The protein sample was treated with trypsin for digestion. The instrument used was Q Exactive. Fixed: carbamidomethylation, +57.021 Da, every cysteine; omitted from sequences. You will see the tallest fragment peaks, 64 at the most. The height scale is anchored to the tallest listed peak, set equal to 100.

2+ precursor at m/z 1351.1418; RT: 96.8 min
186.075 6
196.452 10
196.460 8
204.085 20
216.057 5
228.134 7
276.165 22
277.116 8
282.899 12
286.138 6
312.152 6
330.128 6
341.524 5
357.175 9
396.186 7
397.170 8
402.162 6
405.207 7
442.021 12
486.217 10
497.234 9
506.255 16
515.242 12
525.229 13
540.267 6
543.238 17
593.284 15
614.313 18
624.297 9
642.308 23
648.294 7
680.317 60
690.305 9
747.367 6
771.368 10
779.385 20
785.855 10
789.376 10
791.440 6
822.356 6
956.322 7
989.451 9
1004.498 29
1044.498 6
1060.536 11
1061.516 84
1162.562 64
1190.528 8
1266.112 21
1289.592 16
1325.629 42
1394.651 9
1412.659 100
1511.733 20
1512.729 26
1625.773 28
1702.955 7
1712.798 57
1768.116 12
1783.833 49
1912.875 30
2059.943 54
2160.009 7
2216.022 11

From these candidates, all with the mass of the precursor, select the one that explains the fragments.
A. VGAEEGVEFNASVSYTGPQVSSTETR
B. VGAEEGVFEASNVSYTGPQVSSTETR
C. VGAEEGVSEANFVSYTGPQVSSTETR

B
The b and y ions that match come to 22 for A, 27 for B and 21 for C.

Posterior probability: 90%
Peak annotations: 228.134 b3, 276.165 y2, 277.116 int(FE), 286.138 int(EGV), 330.128 int(AEE), 357.175 b4, 402.162 int(EASN), 405.207 y3, 486.217 b5, 506.255 y4, 515.242 a6, 525.229 b6-H2O, 543.238 b6, 593.284 y5, 614.313 a7, 624.297 b7-H2O, 642.308 b7, 680.317 y6, 747.367 y14-H2O^2, 771.368 b8-H2O, 779.385 y7, 789.376 b8, 989.451 b10, 1004.498 y9, 1044.498 y10-NH3, 1061.516 y10, 1162.562 y11, 1190.528 b12, 1289.592 b13, 1325.629 y12, 1394.651 y13-H2O, 1412.659 y13, 1511.733 y14, 1512.729 y14 isotope, 1625.773 y15, 1712.798 y16, 1783.833 y17, 1912.875 y18, 2059.943 y19, 2216.022 y21